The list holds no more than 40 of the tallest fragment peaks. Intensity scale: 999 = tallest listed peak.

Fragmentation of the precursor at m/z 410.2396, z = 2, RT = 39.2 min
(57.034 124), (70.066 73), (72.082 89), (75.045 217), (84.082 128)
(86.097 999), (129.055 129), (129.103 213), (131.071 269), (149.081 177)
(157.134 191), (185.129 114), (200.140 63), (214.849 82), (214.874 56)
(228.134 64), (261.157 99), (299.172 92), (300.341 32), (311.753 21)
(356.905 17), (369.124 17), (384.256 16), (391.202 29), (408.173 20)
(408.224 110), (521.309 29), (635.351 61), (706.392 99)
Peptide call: IANIFNK [99%]
Mods: none
Elemental formula: C38H62N10O10
Theoretical neutral mass: 818.4650 Da
Error: -0.5 ppm
Explained intensity: 63%
Backbone bonds with an ion: 5 of 6
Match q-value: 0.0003
Protein match: Protein GCN20 (PF3D7_1121700, Q8IIE9)
Protein positions: 60-66
Species: Plasmodium falciparum
Annotation:
84.082: K-NH3 immonium
86.097: L/I immonium
129.103: y1-H2O
157.134: a2
185.129: b2
200.140: internal-NI-CO
228.134: internal-NI
261.157: y2
299.172: b3
391.202: y3-NH3
408.224: y3
521.309: y4
635.351: y5
706.392: y6

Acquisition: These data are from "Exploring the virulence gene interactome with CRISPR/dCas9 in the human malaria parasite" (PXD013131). Sample origin: Plasmodium falciparum 3D7. Sample conditions: strain: 3D7. Protease used: trypsin. MS/MS on Q Exactive HF-X, fragmentation by HCD.